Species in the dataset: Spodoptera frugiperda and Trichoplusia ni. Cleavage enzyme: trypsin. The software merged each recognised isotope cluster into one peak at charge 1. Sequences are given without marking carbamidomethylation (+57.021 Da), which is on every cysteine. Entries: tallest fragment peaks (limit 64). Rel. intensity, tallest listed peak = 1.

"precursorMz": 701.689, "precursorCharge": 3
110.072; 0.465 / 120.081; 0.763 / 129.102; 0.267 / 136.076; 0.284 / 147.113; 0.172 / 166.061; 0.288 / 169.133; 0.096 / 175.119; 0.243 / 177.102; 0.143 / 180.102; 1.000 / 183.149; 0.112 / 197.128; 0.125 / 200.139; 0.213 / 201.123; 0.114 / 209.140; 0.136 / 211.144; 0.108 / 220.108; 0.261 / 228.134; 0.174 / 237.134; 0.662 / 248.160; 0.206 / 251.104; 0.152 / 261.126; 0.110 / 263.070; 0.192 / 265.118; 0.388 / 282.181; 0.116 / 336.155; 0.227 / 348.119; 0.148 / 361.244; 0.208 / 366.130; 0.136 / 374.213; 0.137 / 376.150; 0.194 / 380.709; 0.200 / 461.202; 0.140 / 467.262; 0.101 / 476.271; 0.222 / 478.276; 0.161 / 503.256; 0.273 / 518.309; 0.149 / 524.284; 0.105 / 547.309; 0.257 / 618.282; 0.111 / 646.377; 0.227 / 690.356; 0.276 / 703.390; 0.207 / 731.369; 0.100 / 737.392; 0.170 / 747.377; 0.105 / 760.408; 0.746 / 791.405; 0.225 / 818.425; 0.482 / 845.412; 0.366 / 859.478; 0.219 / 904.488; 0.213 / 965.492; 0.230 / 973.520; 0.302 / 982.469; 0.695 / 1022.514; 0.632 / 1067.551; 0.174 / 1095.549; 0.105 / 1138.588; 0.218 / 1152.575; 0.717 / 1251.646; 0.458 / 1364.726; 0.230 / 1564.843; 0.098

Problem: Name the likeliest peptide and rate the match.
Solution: IM[+15.9949]DYSLLVGIHNLDEAQR, probability 99%

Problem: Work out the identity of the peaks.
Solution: 1152.575 [y10], 982.469 [y8], 110.072 [immonium H], 1251.646 [y11], 845.412 [y7], 136.076 [immonium Y], 503.256 [y4], 175.119 [y1], 1364.726 [y12], 376.150 [b3], 478.276 [IHNL internal], 348.119 [DYS-18 internal], 374.213 [y3], 366.130 [DYS internal], 197.128 [b2-64], 618.282 [y5], 261.126 [b2], 1095.549 [y9], 731.369 [y6], 1564.843 [y14]

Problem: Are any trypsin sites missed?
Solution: Zero missed sites.

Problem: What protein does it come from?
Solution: SFRICE_010446 (SFRICE_010446, A0A2H1VA20, Spodoptera frugiperda), residues 245 to 262; the same sequence is also encoded elsewhere (other genes: 2).

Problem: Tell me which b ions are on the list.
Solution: b2 and b3.

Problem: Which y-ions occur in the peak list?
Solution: y1, y3, y4, y5, y6, y7, y8, y9, y10, y11, y12 and y14.